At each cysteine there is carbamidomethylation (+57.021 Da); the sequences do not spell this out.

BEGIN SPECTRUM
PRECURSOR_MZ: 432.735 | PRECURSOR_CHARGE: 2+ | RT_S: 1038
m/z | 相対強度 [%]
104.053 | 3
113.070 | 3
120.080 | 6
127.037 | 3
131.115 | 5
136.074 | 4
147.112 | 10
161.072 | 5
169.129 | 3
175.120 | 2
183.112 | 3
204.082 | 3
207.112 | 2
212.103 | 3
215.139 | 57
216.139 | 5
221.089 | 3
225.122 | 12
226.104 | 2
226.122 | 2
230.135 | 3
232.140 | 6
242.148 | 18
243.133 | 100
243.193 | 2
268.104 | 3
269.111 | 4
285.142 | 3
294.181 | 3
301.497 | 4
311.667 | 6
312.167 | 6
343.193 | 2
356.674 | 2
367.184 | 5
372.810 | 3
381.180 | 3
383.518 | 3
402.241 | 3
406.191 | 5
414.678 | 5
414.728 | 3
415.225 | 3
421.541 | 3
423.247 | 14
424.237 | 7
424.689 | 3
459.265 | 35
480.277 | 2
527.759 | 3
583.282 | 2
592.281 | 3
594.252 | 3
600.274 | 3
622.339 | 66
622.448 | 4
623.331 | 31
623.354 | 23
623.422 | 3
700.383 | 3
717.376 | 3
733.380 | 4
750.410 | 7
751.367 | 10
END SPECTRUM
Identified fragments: 136.074 imm Y | 175.120 y1 | 215.139 a2 | 221.089 int. YG | 225.122 b2-H2O | 226.122 b2-H2O iso1 | 230.135 y5++ | 232.140 y2 | 243.133 b2 | 311.667 y6++ | 367.184 y7-H2O++ | 402.241 y4 | 406.191 b3 | 459.265 y5 | 622.339 y6 | 751.367 y7
Candidates, best first:
- LEYGGLGR: 90%
Molecular formula: C38H61N11O12
Monoisotopic mass: 863.4501 Da
Explained intensity: 56%
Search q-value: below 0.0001
Organism: Homo sapiens
Neutral mass: 863.455 Da

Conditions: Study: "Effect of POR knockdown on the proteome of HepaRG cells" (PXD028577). The specimen is from Homo sapiens. The sample: strain: HepaRG; material: differentiated HepaRG cells; genotype: vector control. For digestion, trypsin was used. These spectra were measured on 6550 iFunnel Q-TOF LC/MS.